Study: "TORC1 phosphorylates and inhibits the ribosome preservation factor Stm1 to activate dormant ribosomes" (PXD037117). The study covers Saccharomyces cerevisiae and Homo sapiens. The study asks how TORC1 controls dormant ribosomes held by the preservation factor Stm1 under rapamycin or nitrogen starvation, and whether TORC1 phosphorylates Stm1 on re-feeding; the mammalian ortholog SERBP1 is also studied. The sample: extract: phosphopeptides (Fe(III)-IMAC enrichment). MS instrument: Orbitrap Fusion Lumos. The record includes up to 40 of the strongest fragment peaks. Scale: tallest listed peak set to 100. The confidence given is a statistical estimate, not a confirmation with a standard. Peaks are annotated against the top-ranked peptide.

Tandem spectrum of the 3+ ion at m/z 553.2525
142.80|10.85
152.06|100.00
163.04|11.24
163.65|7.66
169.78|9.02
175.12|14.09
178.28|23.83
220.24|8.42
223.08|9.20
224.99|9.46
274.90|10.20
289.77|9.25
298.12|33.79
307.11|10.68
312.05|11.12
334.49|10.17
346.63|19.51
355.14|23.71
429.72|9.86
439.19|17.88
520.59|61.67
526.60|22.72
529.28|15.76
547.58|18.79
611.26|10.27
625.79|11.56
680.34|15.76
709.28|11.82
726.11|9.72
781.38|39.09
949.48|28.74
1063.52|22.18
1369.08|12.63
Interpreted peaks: 175.12 is y1; 298.12 is b4++; 346.63 is b5-NH3++; 355.14 is b5++; 439.19 is b7++; 520.59 is parent-H3PO4+++; 547.58 is parent-NH3+++; 611.26 is b10++; 680.34 is y5; 709.28 is b5; 781.38 is y6; 949.48 is y8; 1063.52 is y9
Best candidate: RRS(+79.97)DNPATNEYVR
Confidence: almost certain
Molecular formula: C64H105N24O26P
Theoretical neutral mass: 1656.7369 Da
Share of listed intensity explained: 50%
Precursor neutral mass: 1656.736 Da